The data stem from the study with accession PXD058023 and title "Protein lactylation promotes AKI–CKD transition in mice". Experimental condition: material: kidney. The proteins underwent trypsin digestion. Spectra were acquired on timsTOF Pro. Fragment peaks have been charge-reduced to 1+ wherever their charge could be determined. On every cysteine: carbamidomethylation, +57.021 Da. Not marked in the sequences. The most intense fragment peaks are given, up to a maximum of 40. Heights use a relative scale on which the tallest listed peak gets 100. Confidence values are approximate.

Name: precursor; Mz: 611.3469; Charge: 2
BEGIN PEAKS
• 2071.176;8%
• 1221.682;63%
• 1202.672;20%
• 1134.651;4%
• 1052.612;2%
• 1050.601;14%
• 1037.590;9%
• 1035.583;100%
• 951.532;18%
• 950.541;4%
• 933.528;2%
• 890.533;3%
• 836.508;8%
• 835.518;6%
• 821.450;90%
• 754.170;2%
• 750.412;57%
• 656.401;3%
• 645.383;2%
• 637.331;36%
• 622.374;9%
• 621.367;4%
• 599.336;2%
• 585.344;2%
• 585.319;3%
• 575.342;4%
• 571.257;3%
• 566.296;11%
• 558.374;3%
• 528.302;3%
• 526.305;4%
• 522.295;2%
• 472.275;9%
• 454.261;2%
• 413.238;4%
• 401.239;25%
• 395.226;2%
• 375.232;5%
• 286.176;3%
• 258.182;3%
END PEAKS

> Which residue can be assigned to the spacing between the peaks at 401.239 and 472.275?
Between the peaks lies a gap of 71.036, matching alanine (A), for which the residue mass is 71.037.

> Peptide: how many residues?
10 residues.

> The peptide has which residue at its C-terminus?
R = arginine.

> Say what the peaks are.
internal-K[hydroxyisobutyryl]A-CO = 258.182, internal-K[hydroxyisobutyryl]A = 286.176, b3 = 401.239, b4-H2O = 454.261, b4 = 472.275, y4 = 566.296, y5 = 637.331, b6 = 656.401, y6 = 750.412, y7 = 821.450, y8 = 1035.583, y9 = 1134.651, parent = 1221.682

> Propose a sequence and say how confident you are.
SVK[hydroxyisobutyryl]ALADYIR
P(correct): 90%